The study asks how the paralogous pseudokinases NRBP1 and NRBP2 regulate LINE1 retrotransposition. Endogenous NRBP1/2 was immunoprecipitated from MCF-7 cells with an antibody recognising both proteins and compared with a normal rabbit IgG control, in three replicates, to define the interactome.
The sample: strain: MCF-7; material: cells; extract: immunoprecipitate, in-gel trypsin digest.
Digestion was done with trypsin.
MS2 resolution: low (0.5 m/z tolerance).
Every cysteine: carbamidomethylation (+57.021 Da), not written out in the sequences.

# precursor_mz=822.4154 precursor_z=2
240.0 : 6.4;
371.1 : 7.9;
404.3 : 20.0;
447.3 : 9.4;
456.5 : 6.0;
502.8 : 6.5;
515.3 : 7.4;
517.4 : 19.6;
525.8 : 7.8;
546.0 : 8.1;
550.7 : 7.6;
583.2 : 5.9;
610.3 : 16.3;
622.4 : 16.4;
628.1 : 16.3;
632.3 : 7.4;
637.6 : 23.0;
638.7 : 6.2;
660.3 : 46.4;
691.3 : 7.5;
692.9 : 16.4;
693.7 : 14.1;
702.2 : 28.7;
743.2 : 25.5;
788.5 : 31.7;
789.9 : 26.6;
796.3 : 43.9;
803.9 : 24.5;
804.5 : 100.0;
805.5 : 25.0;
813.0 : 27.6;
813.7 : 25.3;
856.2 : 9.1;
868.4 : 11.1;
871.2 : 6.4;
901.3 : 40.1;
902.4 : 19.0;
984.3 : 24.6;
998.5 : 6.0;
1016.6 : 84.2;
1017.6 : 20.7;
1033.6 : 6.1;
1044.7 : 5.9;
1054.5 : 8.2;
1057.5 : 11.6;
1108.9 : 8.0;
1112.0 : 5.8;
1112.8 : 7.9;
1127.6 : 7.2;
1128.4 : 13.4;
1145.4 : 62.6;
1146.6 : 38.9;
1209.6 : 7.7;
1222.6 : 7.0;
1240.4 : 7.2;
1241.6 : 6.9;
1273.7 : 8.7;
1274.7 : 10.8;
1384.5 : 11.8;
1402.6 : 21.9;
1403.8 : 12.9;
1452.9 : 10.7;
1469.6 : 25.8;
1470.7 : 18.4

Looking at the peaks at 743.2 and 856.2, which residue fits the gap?
A difference of 113.0 is observed; it matches leucine or isoleucine (L/I), residue mass 113.1.

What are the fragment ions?
1016.6,y8
1145.4,y9
660.3,y5
901.3,y7
788.5,y6
702.2,y11(2+)
1469.6,b12
743.2,b6
984.3,b8
637.6,y10(2+)
1402.6,y11
1017.6,y8 isotope
404.3,y3
517.4,y4
902.4,y7 isotope
1470.7,b12 isotope
692.9,y11-18(2+)
628.1,b5
610.3,b5-18
1128.4,y9-17
1384.5,y11-18
856.2,b7
1273.7,y10
371.1,b3
1240.4,b10
1222.6,b10-18
998.5,y8-18

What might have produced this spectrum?
* LQEKEDLQE[Methyl]LNDR - very likely, 90%

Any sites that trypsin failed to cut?
Missed after K4; count 1.

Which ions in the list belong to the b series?
b3, b5, b6, b7, b8, b10 and b12.

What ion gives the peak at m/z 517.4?
Identity of m/z 517.4: y4 - the last 4 residues (LNDR), charge 1+.